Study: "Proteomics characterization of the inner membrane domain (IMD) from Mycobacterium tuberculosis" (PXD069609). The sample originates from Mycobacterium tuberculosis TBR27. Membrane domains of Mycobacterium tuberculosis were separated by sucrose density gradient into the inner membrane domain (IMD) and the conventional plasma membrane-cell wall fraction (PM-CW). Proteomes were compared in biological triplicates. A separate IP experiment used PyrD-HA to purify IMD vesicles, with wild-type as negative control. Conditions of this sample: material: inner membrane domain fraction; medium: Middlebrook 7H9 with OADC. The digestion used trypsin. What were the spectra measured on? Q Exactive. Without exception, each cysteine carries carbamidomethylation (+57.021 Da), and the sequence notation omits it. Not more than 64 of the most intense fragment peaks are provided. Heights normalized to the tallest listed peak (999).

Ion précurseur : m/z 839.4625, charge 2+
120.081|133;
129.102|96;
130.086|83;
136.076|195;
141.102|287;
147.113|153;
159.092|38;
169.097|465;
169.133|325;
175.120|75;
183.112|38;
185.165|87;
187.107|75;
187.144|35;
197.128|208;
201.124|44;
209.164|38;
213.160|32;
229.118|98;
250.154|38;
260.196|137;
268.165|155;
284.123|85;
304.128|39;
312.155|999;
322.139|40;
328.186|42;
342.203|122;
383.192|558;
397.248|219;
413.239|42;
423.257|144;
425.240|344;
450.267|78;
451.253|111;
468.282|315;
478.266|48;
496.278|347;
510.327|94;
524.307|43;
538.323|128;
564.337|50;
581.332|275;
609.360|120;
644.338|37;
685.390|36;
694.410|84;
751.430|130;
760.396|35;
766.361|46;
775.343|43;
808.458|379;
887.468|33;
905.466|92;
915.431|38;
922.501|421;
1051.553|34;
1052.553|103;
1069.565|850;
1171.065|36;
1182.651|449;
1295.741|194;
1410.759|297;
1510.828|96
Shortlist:
  APVDLLFNGGIGTYIK	0.99
Formula: C79H124N18O22
Error: -2.0 ppm
Matched intensity: 85%
Bond coverage: 14 of 15
Identified fragments: {"312.155": "PVD internal", "1069.565": "y10", "383.192": "b4", "169.097": "b2", "1182.651": "y11", "922.501": "y9", "808.458": "y8", "496.278": "b5", "425.240": "PVDL internal", "169.133": "PV-28 internal", "468.282": "a5", "1410.759": "y13", "141.102": "a2", "581.332": "y5", "197.128": "PV internal", "136.076": "immonium Y", "1295.741": "y12", "268.165": "b3", "147.113": "y1", "423.257": "y3", "260.196": "y2", "120.081": "immonium F", "751.430": "y7", "538.323": "PVDLL internal", "342.203": "DLL internal", "609.360": "b6", "229.118": "DL internal", "129.102": "y1-18", "905.466": "y9-17", "694.410": "y6", "130.086": "y1-17", "478.266": "b5-18", "201.124": "DL-28 internal", "524.307": "y4", "328.186": "VDL internal", "322.139": "GTY internal", "304.128": "GTY-18 internal", "250.154": "b3-18", "685.390": "PVDLLF internal", "1051.553": "y10-18"}